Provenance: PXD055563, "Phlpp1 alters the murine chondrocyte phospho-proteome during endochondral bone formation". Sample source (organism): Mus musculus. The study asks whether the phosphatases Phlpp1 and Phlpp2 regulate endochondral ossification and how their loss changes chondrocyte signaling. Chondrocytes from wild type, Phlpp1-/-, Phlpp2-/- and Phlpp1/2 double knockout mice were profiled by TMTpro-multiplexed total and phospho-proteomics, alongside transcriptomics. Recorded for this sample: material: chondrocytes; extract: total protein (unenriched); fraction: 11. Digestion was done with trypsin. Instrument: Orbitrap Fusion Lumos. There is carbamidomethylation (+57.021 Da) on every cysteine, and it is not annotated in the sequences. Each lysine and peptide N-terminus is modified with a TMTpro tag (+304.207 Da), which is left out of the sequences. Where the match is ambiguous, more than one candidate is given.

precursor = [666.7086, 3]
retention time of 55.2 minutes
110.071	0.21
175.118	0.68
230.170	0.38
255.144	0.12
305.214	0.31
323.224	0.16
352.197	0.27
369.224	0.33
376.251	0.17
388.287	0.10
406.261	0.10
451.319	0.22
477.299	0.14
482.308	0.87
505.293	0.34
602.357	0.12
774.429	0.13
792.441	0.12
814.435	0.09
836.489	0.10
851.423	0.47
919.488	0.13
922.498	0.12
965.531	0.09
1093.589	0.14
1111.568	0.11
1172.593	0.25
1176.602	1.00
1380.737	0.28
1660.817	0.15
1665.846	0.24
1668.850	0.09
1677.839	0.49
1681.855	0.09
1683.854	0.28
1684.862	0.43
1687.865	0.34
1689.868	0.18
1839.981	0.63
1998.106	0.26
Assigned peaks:
- y1 +R, 175.118
- y4 +NKD, 836.489
- y5 +E, 965.531
- y6 +Q, 1093.589
- y9 +SSI, 1380.737
- b1 +A, 376.251
- b2 +E, 505.293
- b5 +ISS, 792.441
- b5-H2O, 774.429
- a2, 477.299
- precursor, 1998.106
- intact tag, 305.214
Peptide: AEISSIQENKDR (very strong, 99%)
PTMs: only the fixed ones; Chemical formula: C72[13C]14H146N20[15N]4O29; Cleavages seen: 8 of 11; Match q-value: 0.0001; Protein's organism: Mus musculus; Neutral mass: 1997.104 Da; Residues whose order the peaks leave open: N9-D11